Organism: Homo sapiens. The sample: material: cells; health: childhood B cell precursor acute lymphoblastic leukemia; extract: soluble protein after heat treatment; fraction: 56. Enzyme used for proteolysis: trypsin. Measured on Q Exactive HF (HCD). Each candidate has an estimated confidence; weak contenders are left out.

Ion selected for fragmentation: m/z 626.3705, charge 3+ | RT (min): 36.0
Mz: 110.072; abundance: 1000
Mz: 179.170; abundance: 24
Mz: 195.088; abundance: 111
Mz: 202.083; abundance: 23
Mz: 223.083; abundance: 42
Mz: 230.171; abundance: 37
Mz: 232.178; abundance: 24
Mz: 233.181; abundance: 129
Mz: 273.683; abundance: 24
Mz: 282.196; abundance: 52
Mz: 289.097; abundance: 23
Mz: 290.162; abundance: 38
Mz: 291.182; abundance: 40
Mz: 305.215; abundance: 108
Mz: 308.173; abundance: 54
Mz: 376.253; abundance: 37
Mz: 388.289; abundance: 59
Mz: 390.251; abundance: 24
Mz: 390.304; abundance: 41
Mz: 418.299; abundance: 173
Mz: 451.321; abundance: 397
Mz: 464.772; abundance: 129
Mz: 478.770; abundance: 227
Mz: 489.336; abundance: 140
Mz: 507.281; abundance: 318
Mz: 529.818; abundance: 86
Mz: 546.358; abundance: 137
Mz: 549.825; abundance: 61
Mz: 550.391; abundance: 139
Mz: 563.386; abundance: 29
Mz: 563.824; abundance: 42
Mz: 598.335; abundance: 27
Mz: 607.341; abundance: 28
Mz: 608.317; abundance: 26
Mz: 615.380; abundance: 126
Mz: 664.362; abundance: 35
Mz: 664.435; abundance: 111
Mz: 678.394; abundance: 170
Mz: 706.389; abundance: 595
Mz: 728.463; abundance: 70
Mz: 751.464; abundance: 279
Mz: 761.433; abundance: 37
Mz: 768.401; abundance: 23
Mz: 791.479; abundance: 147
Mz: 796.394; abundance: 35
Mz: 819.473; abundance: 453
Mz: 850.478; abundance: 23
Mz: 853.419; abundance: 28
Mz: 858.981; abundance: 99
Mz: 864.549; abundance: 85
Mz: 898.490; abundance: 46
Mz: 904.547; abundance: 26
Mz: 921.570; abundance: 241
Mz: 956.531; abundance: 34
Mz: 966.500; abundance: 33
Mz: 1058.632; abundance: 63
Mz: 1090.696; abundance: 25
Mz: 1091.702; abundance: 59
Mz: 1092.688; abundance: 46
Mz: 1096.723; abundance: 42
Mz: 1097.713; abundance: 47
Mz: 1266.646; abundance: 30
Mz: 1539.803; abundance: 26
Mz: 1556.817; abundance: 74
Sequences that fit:
1. (tmtpro)-LAGC(cam)IHGLSNVK(tmtpro): 99%
Molecular formula: C70[13C]14H143N19[15N]4O22S
Error: +2.5 ppm
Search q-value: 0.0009
Protein: Isocitrate dehydrogenase [NADP], mitochondrial (IDH2, P48735)
Location: 415-426
Species: Homo sapiens
Precursor neutral mass: 1876.090 Da
Termini: one end was not made by the enzyme
Peak assignments: 110.072 is immonium H; 195.088 is int(HG); 202.083 is int(SN); 289.097 is int(AGC(cam)); 305.215 is intact tag; 308.173 is int(IHG); 390.304 is a1; 418.299 is b1; 451.321 is y1; 478.770 is b6++; 489.336 is b2; 507.281 is b7++; 529.818 is y7++; 546.358 is b3; 550.391 is y2; 563.824 is b8++; 598.335 is b9-H2O++; 607.341 is b9++; 664.362 is b10++; 664.435 is y3; 678.394 is a4; 706.389 is b4; 751.464 is y4; 791.479 is a5; 819.473 is b5; 864.549 is y5; 904.547 is y6-NH3; 921.570 is y6; 956.531 is b6; 1058.632 is y7